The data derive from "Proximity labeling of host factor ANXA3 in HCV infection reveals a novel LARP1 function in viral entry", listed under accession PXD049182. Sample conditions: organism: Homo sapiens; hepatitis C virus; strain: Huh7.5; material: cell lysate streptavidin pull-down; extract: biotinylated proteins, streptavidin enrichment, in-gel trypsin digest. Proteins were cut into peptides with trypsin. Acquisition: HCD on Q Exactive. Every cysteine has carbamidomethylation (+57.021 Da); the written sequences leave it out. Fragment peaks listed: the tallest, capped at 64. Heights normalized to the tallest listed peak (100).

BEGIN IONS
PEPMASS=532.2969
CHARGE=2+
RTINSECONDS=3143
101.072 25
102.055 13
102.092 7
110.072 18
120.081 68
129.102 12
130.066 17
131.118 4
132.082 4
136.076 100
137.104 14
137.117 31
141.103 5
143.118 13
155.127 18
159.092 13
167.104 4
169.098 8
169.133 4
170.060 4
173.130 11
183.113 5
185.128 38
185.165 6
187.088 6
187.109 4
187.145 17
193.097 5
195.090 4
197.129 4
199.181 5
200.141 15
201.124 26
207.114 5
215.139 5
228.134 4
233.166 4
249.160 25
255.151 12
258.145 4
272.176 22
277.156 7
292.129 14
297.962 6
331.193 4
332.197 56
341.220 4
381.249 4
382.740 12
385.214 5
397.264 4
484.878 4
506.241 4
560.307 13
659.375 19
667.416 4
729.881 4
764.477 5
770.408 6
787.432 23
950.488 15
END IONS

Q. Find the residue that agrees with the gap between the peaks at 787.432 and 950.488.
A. Taking the difference yields 163.056, in agreement with tyrosine (Y), residue mass 163.063.

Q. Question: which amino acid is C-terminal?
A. Arginine (R)

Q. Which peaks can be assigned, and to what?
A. 136.076 (imm Y) | 120.081 (imm F) | 332.197 (y2) | 185.128 (y1) | 249.160 (a2) | 101.072 (imm Q) | 787.432 (y6) | 659.375 (y5) | 950.488 (y7) | 200.141 (QV-CO internal) | 292.129 (YQ internal) | 560.307 (y4) | 277.156 (b2) | 770.408 (y6-NH3) | 385.214 (y6-H2O++) | 228.134 (QV internal) | 341.220 (QVL internal)

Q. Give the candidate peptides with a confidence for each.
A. IYQVLDFR(+10.01) (very strong, 99%)

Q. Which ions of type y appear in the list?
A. y1, y2, y4, y5, y6 and y7.

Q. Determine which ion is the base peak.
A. m/z 136.076 represents imm Y, namely the immonium ion of tyrosine.